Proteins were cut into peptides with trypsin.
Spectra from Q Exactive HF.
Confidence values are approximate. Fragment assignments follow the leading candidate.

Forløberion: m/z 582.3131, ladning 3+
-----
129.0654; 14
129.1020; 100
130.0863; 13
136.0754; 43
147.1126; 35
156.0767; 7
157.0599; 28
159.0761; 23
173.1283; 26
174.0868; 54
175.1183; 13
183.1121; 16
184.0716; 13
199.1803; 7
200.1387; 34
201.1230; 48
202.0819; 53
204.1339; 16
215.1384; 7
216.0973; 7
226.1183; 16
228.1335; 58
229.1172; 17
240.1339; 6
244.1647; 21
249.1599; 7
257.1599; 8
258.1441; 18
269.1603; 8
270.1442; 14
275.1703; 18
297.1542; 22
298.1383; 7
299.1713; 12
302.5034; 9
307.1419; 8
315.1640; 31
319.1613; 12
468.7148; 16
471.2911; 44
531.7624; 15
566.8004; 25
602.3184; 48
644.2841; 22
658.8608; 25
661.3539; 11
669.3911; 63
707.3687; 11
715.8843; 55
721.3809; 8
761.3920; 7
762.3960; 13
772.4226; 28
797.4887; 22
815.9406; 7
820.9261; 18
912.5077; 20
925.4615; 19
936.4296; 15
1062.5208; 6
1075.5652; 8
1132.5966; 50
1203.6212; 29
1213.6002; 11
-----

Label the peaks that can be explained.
{"y1": 147.1126, "y2": 275.1703, "y4": 471.2911, "y6": 669.3911, "y7": 797.4887, "y8": 912.5077, "y9": 1075.5652, "y10": 1132.5966, "y10^2": 566.8004, "y11": 1203.6212, "y11^2": 602.3184, "y12^2": 658.8608, "y13^2": 715.8843, "y14^2": 772.4226, "y15^2": 815.9406, "b2": 202.0819, "b3": 315.1640, "y1-H2O": 129.1020, "y1-NH3": 130.0863, "y2-H2O": 257.1599, "y2-NH3": 258.1441, "y13-NH3^2": 707.3687, "b2-H2O": 184.0716, "b3-H2O": 297.1542, "b3-NH3": 298.1383, "a2": 174.0868, "internal-AG": 129.0654, "internal-SI-CO": 173.1283, "internal-SI-H2O": 183.1121, "internal-IN-CO": 200.1387, "internal-SI": 201.1230, "internal-IN": 228.1335, "internal-NLA": 299.1713, "imm. Y": 136.0754}

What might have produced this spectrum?
NSINLAGYDKPTPVQK (0.99)

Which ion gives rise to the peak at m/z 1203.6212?
It is y11 at m/z 1203.6212: the last 11 residues (AGYDKPTPVQK), charge 1+.

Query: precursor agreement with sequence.
Calculated m/z 582.3125 implies an error of +1.1 ppm.

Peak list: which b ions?
b2 and b3.